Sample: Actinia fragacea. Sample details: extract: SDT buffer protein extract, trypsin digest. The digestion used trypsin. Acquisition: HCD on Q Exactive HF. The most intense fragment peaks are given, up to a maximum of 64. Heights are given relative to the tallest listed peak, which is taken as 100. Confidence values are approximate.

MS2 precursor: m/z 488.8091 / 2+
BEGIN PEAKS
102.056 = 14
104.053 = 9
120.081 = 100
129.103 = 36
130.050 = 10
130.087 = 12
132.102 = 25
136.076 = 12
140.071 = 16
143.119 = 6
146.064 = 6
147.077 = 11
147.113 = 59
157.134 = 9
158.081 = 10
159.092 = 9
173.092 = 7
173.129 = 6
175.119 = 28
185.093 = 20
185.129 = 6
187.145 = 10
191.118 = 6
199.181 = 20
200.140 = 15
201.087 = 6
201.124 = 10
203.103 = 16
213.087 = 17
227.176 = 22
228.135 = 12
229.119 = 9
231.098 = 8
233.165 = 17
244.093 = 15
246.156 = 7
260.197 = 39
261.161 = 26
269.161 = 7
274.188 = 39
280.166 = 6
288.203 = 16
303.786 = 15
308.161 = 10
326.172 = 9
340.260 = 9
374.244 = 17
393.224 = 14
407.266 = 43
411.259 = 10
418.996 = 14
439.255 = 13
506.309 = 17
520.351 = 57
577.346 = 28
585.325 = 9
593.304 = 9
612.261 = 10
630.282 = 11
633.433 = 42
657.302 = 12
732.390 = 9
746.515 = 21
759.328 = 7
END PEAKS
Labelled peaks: 147.11 y1 +K, 260.20 y2 +L, 407.27 y3 +F, 520.35 y4 +L, 633.43 y5 +L, 746.52 y6 +L, 231.10 b2 +ET, 129.10 y1-H2O, 130.09 y1-NH3, 213.09 b2-H2O, 326.17 b3-H2O, 439.26 b4-H2O, 102.06 a1, 203.10 a2, 199.18 int. LL-CO, 227.18 int. LL, 233.17 int. LF-CO, 261.16 int. LF, 340.26 int. LLL, 374.24 int. LLF, 120.08 immonium F
Plausible peptides: {"ETLLLFLK": 0.90, "ETLILFLK": 0.10}
The sequence fits with Ile and with Leu.
PTMs: none; Chemical formula: C48H81N9O12; Bond coverage: 6 of 7; Neutral mass: 975.604 Da; Stretches of unproven order: E1-T2